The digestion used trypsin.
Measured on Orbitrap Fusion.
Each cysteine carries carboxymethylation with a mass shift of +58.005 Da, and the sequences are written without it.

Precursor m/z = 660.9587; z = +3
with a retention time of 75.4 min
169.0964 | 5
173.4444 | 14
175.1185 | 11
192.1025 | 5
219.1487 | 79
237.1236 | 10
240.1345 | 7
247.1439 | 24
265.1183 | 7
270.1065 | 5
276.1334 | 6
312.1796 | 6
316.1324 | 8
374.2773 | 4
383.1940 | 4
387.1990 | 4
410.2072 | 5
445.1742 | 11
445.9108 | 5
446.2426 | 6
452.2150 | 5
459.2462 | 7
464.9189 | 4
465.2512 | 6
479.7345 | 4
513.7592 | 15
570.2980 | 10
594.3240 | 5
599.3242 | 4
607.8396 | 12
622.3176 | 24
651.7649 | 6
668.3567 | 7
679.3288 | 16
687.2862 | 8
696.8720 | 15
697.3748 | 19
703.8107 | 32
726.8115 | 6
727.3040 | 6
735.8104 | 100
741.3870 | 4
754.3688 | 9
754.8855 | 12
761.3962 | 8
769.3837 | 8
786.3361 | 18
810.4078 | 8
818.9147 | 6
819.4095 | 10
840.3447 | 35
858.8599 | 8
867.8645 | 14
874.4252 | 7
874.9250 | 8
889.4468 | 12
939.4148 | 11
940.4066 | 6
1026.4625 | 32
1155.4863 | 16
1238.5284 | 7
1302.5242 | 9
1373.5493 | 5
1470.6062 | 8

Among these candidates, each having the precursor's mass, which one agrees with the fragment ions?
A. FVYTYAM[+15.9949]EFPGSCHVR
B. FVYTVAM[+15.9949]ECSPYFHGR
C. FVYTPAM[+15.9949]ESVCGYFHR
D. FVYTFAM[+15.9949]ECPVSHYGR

Answer C: FVYTPAM[+15.9949]ESVCGYFHR. Count the b and y ions that match: 7 for A, 9 for B, 18 for C and 7 for D.

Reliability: almost certain, 99%
Identified fragments:
  169.0964 internal-PA
  175.1185 y1
  219.1487 a2
  237.1236 internal-YT-CO
  247.1439 b2
  265.1183 internal-YT
  312.1796 y2
  316.1324 internal-PAM[+15.9949]
  410.2072 b3
  445.1742 internal-PAM[+15.9949]E
  459.2462 y3
  622.3176 y4
  651.7649 y10(2+)
  679.3288 y5
  687.2862 y11(2+)
  703.8107 y12-CH4SO(2+)
  726.8115 y12-H2O(2+)
  727.3040 y12-NH3(2+)
  735.8104 y12(2+)
  786.3361 y13(2+)
  840.3447 y6
  858.8599 y14-H2O(2+)
  867.8645 y14(2+)
  939.4148 y7
  1155.4863 y9
  1238.5284 y10-CH4SO
  1302.5242 b11
  1373.5493 y11
  1470.6062 y12